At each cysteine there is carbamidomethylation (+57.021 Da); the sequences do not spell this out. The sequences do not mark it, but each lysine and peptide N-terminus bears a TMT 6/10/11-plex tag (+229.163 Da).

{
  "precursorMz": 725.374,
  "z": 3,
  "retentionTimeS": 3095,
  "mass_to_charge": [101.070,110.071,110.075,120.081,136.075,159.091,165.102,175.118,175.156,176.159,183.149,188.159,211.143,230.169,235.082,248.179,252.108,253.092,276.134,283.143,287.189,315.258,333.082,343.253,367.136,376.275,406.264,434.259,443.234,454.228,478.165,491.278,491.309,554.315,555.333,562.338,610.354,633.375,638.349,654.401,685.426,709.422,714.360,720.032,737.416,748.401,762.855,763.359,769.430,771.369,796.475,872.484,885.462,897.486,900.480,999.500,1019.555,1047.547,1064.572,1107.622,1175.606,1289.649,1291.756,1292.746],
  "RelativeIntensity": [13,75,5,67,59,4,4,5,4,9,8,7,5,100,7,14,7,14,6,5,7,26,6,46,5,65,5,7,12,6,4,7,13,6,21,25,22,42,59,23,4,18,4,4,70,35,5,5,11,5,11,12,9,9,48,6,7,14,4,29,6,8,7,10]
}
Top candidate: GFGFVYFQNHDAADK
Probability: 99%
Modified residues: only the fixed ones | Calculated monoisotopic mass: 2173.0998 Da | Intensity explained: 72% | Bonds covered: 13 of 14 | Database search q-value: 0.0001 | Protein match: Heterogeneous nuclear ribonucleoprotein A0 (HNRNPA0, Q13151) | Species: Homo sapiens | Neutral mass: 2173.100 Da | Stretches of unproven order: A13-D14
Fragment assignments: 101.070 = immonium Q; 110.071 = immonium H; 120.081 = immonium F; 136.075 = immonium Y; 230.169 = cleaved tag; 252.108 = internal NH; 253.092 = internal HD; 276.134 = internal FQ; 287.189 = b1; 367.136 = internal NHD; 376.275 = y1; 406.264 = a2; 434.259 = b2; 443.234 = y6²⁺; 491.278 = b3; 562.338 = y3; 610.354 = a4; 633.375 = y4; 638.349 = b4; 709.422 = a5; 737.416 = b5; 748.401 = y5; 762.855 = b11-NH3²⁺; 763.359 = b11-NH3²⁺+i; 771.369 = b11²⁺; 872.484 = a6; 885.462 = y6; 900.480 = b6; 999.500 = y7; 1019.555 = a7; 1047.547 = b7; 1175.606 = b8; 1289.649 = b9

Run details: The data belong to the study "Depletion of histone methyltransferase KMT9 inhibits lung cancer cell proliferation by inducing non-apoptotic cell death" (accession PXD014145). The sample is from Homo sapiens. Digestion of the proteins employed trypsin. The mass spectrometer used was Q Exactive, with HCD as the fragmentation method.